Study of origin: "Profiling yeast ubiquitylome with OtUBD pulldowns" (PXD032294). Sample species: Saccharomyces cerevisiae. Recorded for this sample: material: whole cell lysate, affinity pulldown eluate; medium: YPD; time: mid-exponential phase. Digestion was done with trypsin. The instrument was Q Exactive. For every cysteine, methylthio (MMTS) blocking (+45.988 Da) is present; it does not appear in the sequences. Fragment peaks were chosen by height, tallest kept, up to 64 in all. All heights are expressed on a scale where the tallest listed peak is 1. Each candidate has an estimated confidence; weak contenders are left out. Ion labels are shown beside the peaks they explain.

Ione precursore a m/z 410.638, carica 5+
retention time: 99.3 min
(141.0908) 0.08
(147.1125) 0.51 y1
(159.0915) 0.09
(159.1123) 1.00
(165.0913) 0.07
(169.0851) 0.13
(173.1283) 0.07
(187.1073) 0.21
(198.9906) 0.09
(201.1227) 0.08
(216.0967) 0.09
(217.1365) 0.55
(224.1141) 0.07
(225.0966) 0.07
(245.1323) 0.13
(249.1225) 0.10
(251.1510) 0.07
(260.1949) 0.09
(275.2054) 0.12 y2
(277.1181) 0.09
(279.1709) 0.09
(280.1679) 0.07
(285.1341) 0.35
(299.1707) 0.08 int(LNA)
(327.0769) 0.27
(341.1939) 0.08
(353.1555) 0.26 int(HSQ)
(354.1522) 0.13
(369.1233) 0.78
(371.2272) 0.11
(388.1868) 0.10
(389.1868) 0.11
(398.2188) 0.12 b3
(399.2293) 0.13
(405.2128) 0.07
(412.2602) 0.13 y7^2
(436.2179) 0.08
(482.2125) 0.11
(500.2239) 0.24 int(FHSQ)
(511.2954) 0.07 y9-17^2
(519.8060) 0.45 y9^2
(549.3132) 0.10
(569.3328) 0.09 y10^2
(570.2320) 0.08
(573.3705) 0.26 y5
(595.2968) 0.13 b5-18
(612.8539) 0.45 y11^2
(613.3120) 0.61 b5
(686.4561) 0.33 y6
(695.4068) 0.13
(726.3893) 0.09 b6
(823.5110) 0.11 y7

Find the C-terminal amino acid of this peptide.
Lysine, i.e. K.

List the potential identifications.
LFHSQIVSVTNHLNALKK [near certain]